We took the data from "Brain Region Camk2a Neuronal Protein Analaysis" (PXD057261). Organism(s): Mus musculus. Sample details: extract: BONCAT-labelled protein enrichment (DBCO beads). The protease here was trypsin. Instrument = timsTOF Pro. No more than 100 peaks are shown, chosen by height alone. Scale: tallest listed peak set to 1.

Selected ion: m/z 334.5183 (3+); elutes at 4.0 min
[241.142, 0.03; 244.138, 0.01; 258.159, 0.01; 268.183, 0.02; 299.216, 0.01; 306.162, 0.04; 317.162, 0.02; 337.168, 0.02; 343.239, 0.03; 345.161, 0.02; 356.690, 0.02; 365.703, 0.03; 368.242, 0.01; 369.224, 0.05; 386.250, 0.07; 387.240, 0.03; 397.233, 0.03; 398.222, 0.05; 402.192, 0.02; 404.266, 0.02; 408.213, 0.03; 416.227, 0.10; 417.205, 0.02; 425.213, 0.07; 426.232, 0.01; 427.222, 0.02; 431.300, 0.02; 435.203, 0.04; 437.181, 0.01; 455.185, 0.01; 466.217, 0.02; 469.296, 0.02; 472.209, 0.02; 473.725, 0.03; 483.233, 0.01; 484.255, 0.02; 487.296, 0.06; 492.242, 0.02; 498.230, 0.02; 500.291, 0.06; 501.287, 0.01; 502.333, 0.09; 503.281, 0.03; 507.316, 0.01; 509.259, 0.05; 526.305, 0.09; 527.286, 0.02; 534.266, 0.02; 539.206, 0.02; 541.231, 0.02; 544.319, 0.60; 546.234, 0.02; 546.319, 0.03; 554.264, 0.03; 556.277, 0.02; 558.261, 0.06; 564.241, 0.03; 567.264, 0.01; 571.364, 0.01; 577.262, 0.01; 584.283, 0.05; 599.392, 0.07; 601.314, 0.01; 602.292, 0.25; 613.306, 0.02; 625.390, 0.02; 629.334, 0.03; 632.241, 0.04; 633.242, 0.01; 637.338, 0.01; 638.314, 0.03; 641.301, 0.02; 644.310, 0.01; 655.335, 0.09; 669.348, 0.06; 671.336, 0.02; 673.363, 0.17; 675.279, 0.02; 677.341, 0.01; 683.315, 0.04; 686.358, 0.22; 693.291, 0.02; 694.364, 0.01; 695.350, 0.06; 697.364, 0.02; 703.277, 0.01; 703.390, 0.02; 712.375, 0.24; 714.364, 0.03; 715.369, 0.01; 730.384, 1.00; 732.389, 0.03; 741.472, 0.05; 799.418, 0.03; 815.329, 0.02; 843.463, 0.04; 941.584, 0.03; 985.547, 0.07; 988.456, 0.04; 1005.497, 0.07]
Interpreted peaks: 416.227 y4, 244.138 y5++ +A, 673.363 b7, 730.384 b8 +G, 398.222 y4-H2O, 655.335 b7-H2O, 712.375 b8-H2O, 356.690 b8-H2O++
Suggested sequence: AVSKEASGPR
Confidence: low, 50%
Other contenders: SALQSVSGPR, very low, 5%; another sequence or form, low, 45%
More than one sequence is compatible with the scan.